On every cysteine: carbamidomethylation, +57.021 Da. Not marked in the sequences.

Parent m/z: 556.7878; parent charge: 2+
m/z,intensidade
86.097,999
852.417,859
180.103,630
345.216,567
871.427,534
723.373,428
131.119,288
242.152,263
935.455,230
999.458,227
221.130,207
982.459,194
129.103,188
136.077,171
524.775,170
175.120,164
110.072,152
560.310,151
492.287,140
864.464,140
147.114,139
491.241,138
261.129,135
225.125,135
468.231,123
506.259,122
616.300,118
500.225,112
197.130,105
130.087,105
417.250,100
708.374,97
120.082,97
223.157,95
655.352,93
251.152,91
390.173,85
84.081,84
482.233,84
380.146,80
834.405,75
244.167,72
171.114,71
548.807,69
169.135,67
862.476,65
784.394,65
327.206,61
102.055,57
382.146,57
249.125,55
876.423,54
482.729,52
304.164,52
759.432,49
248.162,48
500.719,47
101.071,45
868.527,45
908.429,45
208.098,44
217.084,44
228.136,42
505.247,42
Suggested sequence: LQSEYFPTK
Confidence in the match: good, 90%
Molecular formula: C52H77N11O16
Calculated mass: 1111.5550 Da
Precursor error: +5.5 ppm
Explained intensity: 41%
Cleavages seen: 7 of 8
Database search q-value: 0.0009
Labelled peaks: {"y1": 147.114, "y2": 248.162, "y3": 345.216, "y4": 492.287, "y5": 655.352, "y6": 784.394, "y7": 871.427, "b2": 242.152, "y1-H2O": 129.103, "y1-NH3": 130.087, "y3-H2O": 327.206, "y8-NH3": 982.459, "y8-H2O^2": 491.241, "b2-NH3": 225.125, "SEY internal": 380.146, "immonium K-NH3": 84.081, "immonium L/I": 86.097, "immonium Q": 101.071, "immonium E": 102.055, "immonium F": 120.082, "immonium Y": 136.077}

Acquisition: Taxonomy: Prevotella intermedia ATCC 25611 = DSM 20706. Proteins were digested with trypsin. Data acquired on Orbitrap Fusion Lumos.